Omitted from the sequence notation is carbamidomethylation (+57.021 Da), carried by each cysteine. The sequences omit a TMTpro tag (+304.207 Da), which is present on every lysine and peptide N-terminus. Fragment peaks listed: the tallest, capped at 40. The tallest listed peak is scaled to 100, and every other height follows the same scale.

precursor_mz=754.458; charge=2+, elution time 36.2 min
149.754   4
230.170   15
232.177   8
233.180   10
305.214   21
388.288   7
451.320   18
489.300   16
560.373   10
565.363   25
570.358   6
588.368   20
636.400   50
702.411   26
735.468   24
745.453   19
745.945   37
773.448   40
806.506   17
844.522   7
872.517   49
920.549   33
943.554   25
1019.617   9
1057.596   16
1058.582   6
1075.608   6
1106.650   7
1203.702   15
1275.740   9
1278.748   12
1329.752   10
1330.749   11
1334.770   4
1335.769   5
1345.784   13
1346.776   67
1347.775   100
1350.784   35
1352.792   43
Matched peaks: y1 +K 451.32, y2 +N 565.36, y3 +A 636.40, y4 +V 735.47, y5 +A 806.51, y6 +N 920.55, y7 +V 1019.62, y8 +S 1106.65, b2 +PS 489.30, b3 +V 588.37, b4 +N 702.41, b5 +A 773.45, b6 +V 872.52, b7 +A 943.55, b8 +N 1057.60, b3-H2O 570.36, a3 560.37, a6 844.52, precursor-H2O++ 745.45, precursor-NH3++ 745.95, tag ion 305.21
Proposed peptide: PSVNAVANK
Reliability: high, 99%
PTMs: only the fixed ones; Formula: C54[13C]14H116N14[15N]4O19; Share of listed intensity explained: 55%; Cleavages seen: 8 of 8; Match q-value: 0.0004; Order not shown by the fragments: none

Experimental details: Sample from Mus musculus. Sample details: extract: streptavidin-enriched biotinylated proteins; fraction: fraction 8. The peptides come from proteins digested with trypsin. Fragmentation by HCD.